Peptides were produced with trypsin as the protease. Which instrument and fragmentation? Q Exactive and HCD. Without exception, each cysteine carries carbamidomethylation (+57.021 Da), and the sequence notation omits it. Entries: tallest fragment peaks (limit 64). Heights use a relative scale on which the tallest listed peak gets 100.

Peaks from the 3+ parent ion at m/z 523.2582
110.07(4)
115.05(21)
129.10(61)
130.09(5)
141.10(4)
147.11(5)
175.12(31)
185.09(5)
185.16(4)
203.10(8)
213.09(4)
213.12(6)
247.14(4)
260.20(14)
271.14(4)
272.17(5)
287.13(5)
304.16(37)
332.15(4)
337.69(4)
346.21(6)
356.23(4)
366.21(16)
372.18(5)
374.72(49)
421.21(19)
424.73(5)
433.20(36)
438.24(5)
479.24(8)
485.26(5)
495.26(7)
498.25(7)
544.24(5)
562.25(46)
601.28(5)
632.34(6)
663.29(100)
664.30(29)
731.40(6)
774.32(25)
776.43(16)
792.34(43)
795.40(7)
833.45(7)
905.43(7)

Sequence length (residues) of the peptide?
Residues: 11.

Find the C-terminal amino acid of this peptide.
R = arginine.

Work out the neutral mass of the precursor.
1566.753 Da, where the mass equals 3 times (m/z − 1.00728).

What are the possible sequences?
KYEK(gg)LETEEER
Probability: 99%

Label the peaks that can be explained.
{"y1": 175.12, "y2": 304.16, "y3": 433.20, "y4": 562.25, "y5": 663.29, "y5(2+)": 332.15, "y6": 792.34, "b3": 421.21, "b5": 776.43, "y2-17": 287.13, "y4-18": 544.24, "y6-18": 774.32, "int. K(gg)L": 356.23, "int. EK(gg)": 372.18}

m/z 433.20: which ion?
Assignment for m/z 433.20: y3, i.e. the last 3 residues (EER), charge 1+.

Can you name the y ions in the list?
y1, y2, y3, y4, y5 and y6.

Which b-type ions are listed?
b3 and b5.